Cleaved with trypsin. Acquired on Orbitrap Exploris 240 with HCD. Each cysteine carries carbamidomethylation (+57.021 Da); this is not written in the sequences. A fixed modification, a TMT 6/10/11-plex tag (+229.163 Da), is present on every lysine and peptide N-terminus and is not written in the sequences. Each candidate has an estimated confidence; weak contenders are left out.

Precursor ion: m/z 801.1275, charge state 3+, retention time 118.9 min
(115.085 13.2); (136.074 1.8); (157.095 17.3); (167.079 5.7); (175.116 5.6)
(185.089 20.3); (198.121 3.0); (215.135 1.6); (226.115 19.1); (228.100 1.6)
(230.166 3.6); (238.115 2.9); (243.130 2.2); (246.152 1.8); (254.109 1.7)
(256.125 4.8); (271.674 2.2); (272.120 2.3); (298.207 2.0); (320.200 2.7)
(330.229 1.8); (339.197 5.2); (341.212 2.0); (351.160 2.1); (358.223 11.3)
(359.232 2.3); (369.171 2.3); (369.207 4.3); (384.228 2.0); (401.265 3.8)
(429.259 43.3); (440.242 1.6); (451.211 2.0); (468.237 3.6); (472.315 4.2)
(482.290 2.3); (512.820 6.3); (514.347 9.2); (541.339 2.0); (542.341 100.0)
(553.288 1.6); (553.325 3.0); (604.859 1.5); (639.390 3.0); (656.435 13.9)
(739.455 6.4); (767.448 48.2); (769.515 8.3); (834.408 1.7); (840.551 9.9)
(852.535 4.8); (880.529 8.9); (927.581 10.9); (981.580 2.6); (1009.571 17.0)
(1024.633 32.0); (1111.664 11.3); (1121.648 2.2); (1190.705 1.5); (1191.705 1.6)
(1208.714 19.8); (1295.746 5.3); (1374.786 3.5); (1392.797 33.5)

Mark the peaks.
  157.095 PS-CO internal
  167.079 PS-H2O internal
  175.116 y1
  185.089 PS internal
  198.121 PQ-CO internal
  215.135 LE-CO internal
  226.115 PQ internal
  230.166 whole tag
  238.115 PSA-H2O internal
  243.130 LE internal
  246.152 y2
  254.109 SPS-H2O internal
  256.125 PSA internal
  272.120 SPS internal
  298.207 ALL internal
  330.229 a1
  339.197 LPQ internal
  358.223 b1
  359.232 y3
  369.171 PSPS internal
  369.207 PSAL internal
  401.265 a2
  429.259 b2
  468.237 PQLE internal
  472.315 y4
  482.290 PSALL internal
  512.820 y10^2
  514.347 a3
  542.341 b3
  553.288 PSPSAL internal
  553.325 PSALLA internal
  604.859 y12^2
  639.390 b4
  656.435 y6
  739.455 a5
  767.448 b5
  769.515 y7
  840.551 y8
  852.535 a6
  880.529 b6
  927.581 y9
  981.580 a7
  1009.571 b7
  1024.633 y10
  1111.664 y11
  1190.705 y12-H2O
  1191.705 y12-H2O 13C
  1208.714 y12
  1295.746 y13
  1374.786 y14-H2O
  1392.797 y14

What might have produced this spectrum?
QALPQLEPSPSPSALLALLAR
Estimated confidence: 99%
Runners-up: none found

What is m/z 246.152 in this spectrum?
Assignment for m/z 246.152: y2, i.e. the last 2 residues (AR), charge 1+.

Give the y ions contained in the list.
y1, y2, y3, y4, y6, y7, y8, y9, y10, y11, y12, y13 and y14.

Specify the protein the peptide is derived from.
Calmodulin-regulated spectrin-associated protein 3 (Camsap3, Q80VC9), residues 90 to 110.

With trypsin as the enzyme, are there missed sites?
Zero missed sites.